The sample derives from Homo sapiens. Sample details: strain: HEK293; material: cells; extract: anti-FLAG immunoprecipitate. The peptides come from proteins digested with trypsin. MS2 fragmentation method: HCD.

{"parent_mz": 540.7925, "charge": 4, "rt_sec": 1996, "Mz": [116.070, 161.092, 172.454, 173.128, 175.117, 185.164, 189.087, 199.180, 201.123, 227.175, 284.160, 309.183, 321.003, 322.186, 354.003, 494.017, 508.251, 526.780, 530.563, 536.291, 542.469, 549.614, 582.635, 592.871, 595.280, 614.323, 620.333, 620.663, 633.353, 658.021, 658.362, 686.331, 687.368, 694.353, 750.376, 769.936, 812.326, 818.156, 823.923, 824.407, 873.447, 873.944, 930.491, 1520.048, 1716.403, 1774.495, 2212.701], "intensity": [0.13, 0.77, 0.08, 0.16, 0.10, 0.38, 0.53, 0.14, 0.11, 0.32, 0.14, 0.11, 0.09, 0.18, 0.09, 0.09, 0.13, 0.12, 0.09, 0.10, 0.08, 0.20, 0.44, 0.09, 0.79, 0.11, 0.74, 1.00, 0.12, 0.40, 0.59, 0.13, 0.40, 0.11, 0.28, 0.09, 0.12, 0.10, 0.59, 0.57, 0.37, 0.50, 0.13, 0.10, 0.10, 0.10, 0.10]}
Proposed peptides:
1. TSILVFKDRDKYVSGEFR, probability 99%
Modifications: none
Formula: C98H154N26O29
Precursor mass error: +1.6 ppm
Cleavages seen: 11 of 17
Source protein: Serine/threonine-protein kinase RIO1 (RIOK1, Q9BRS2)
Species: Homo sapiens
Residues the ladder does not order: T1-S2, D8-Y12, G15-E16
Peak annotations:
- y_1, 175.117
- y_2, 322.186
- y_4, 508.251
- y_5, 595.280
- y_6, 694.353
- y_11²⁺, 686.331
- y_12²⁺, 750.376
- y_13²⁺, 823.923
- y_13³⁺, 549.614
- y_14²⁺, 873.447
- y_14³⁺, 582.635
- y_15³⁺, 620.333
- y_16³⁺, 658.021
- b_2, 189.087
- b_3-H2O, 284.160
- a_2, 161.092
- precursor-H2O⁴⁺, 536.291
- int SI-CO, 173.128
- int IL-CO, 199.180
- int SI, 201.123
- int IL, 227.175
- y_15³⁺ M+1, 620.663
- y_14²⁺ M+1, 873.944